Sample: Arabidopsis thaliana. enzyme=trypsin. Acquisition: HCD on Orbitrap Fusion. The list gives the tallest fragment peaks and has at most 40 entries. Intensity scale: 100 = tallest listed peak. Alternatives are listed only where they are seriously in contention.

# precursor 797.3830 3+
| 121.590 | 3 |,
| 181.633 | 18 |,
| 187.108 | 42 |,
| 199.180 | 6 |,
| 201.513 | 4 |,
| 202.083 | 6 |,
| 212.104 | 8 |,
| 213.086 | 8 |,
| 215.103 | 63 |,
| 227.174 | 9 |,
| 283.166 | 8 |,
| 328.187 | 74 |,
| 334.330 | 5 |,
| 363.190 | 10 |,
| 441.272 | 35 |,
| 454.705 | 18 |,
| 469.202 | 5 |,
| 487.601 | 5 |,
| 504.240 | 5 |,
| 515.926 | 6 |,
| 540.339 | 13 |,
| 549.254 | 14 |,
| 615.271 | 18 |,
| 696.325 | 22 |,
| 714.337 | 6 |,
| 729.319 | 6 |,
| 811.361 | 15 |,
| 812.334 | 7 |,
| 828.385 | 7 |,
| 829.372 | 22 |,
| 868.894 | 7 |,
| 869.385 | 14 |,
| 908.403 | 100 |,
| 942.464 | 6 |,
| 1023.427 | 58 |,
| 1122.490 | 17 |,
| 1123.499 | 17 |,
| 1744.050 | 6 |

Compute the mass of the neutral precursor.
2389.127 Da, from (m/z − 1.00728) × 3.

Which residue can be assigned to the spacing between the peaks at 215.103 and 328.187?
The peaks are 113.084 apart, matching leucine or isoleucine (L/I) with residue mass 113.084.

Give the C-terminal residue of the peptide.
That is lysine (K).

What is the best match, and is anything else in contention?
* DVLIVNPTSSNQVDPDFGESEK (high, 99%)

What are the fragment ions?
187.108 a2; 199.180 int. LI-CO; 202.083 int. SN; 212.104 int. NP; 213.086 int. DP; 215.103 b2; 227.174 int. LI; 328.187 b3; 363.190 y3; 441.272 b4; 454.705 y8²⁺; 540.339 b5; 549.254 y5; 615.271 int. PTSSNQ; 696.325 y6; 811.361 y7; 868.894 y16²⁺; 908.403 y8; 1023.427 y9; 1122.490 y10; 1123.499 y10 isotope

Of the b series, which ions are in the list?
b2, b3, b4 and b5.

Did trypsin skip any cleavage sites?
No missed cleavages.